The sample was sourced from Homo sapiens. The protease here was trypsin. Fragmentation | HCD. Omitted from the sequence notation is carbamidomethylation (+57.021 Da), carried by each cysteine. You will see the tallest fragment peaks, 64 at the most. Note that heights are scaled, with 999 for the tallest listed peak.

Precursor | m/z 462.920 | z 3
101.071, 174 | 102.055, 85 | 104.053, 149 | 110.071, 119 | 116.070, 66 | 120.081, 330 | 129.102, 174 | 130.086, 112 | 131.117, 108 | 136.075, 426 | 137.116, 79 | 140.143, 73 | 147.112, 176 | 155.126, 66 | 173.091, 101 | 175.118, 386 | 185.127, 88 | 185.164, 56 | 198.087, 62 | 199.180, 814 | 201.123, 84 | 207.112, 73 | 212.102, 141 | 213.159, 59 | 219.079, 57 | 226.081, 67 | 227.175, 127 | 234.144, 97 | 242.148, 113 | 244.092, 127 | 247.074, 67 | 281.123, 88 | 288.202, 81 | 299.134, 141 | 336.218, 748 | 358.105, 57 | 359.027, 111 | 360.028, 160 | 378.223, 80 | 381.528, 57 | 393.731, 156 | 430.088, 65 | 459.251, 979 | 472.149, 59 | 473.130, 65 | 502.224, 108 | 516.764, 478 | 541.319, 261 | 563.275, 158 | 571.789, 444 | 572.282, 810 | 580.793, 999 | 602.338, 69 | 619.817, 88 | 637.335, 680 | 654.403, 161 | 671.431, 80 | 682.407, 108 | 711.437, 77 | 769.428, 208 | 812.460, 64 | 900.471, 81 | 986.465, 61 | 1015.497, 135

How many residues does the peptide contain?
11 residues in total.

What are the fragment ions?
175.12 is y1+; 288.20 is y2+; 671.43 is y5+; 336.22 is y5++; 393.73 is y6++; 459.25 is y7++; 516.76 is y8++; 580.79 is y9++; 637.34 is y10++; 227.18 is b2+; 541.32 is y4-NH3+; 654.40 is y5-NH3+; 769.43 is y6-NH3+; 900.47 is y7-NH3+; 1015.50 is y8-NH3+; 571.79 is y9-H2O++; 572.28 is y9-NH3++; 199.18 is a2+; 219.08 is internal-DM-CO; 242.15 is internal-LQ; 244.09 is internal-QD; 247.07 is internal-DM; 101.07 is imm. Q; 104.05 is imm. M

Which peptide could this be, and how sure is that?
LLQDMDINRLR
Match confidence: 99%

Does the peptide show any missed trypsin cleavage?
The number of missed sites is 1: after R9.

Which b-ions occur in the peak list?
b2.

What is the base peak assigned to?
The ion y9++ gives the peak at m/z 580.793; it corresponds to the last 9 residues (QDMDINRLR), charge 2+.